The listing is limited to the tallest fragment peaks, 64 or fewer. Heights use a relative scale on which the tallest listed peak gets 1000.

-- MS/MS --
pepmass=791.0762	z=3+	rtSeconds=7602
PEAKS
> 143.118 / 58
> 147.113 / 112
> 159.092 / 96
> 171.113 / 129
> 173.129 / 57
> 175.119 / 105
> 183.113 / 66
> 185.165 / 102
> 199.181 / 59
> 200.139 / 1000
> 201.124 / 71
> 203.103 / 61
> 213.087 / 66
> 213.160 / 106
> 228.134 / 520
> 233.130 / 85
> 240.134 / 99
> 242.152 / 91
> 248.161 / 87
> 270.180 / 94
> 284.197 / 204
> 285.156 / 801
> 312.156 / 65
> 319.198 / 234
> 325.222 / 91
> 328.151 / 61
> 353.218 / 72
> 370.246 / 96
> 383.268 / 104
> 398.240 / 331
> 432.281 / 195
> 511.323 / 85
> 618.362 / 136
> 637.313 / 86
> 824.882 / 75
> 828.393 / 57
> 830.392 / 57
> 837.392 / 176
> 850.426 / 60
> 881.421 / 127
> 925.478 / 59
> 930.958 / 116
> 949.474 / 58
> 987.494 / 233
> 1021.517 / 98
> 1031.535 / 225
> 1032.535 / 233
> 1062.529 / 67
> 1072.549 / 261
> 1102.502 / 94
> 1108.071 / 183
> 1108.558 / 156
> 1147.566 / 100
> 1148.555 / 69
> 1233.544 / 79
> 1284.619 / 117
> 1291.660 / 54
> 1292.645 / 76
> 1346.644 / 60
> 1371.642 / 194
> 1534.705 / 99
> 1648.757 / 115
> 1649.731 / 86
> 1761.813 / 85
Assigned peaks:
147.11: y(1)+
248.16: y(2)+
319.20: y(3)+
432.28: y(4)+
618.36: y(5)+
1032.54: y(8)+
1147.57: y(9)+
1284.62: y(10)+
1371.64: y(11)+
1534.71: y(12)+
1648.76: y(13)+
824.88: y(13)++
1761.81: y(14)+
881.42: y(14)++
930.96: y(15)++
987.49: y(16)++
1072.55: y(18)++
1108.07: y(19)++
228.13: b(2)+
285.16: b(3)+
398.24: b(4)+
511.32: b(5)+
1062.53: b(18)++
200.14: a(2)+
370.25: a(4)+
143.12: int GL-CO
171.11: int GL
185.17: int LV-CO
213.16: int LV
242.15: int AGL
284.20: int GLL
383.27: int GLLV
159.09: imm. W
Proposed sequence: [Carbamidomethyl]-VAGLLVLNYSHDYNHWLATK
Confidence in the match: 80%
Lower-ranked matches: n/a
Observed mass: 2370.207 Da

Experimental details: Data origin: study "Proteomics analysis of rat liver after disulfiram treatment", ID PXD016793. The sample material stems from Rattus norvegicus. Conditions of this sample: strain: Sprague-Dawley; material: liver; treatment: disulfiram; dose: 100 mg/kg body weight; medium: standard diet; time: 12 weeks. Digestion enzyme: trypsin. Data were collected with HCD fragmentation on Q Exactive.